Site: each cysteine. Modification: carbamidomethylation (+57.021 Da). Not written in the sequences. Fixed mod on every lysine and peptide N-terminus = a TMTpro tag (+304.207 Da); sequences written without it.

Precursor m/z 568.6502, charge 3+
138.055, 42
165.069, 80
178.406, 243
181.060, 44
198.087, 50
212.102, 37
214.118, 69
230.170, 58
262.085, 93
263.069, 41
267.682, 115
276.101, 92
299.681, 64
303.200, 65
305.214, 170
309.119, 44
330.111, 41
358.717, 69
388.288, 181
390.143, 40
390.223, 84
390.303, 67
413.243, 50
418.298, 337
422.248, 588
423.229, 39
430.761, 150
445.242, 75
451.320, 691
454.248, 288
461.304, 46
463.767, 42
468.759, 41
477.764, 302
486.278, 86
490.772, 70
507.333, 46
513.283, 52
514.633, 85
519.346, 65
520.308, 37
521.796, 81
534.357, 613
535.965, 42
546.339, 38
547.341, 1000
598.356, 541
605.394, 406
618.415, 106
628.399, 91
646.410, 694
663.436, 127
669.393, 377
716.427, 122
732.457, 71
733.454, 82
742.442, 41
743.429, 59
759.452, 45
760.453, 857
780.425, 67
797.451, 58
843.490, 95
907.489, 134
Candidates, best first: {"LEVNM[Oxidation]QAM[Oxidation]K": "99%"}
Modified residues: oxidation on M5 and oxidation on M8
Elemental formula: C60[13C]14H128N14[15N]4O22S2
Theoretical neutral mass: 1702.9243 Da
Error: +2.6 ppm
Share of listed intensity explained: 67%
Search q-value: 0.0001
From protein: Myosin-10 (MYH10, P35580)
Residues: 1565-1573
Protein's organism: Homo sapiens
Observed mass: 1702.929 Da
Assigned peaks:
214.118: internal VN
262.085: internal NM[Oxidation]
267.682: y2-64^2
276.101: internal M[Oxidation]Q
299.681: y2^2
305.214: cleaved tag
390.143: internal NM[Oxidation]Q
390.303: a1
418.298: b1
451.320: y1
519.346: a2
534.357: y2-64
547.341: b2
598.356: y2
605.394: y3-64
618.415: a3
628.399: b3-18
646.410: b3
669.393: y3
732.457: a4
733.454: y4-64
742.442: b4-18
743.429: b4-17
760.453: b4
780.425: y4-17
797.451: y4
843.490: b5-64
907.489: b5

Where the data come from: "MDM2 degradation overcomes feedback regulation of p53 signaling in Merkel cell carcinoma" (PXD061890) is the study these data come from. The biological material was derived from Homo sapiens. Protein cleavage by trypsin. Setup: Orbitrap Fusion Lumos, HCD.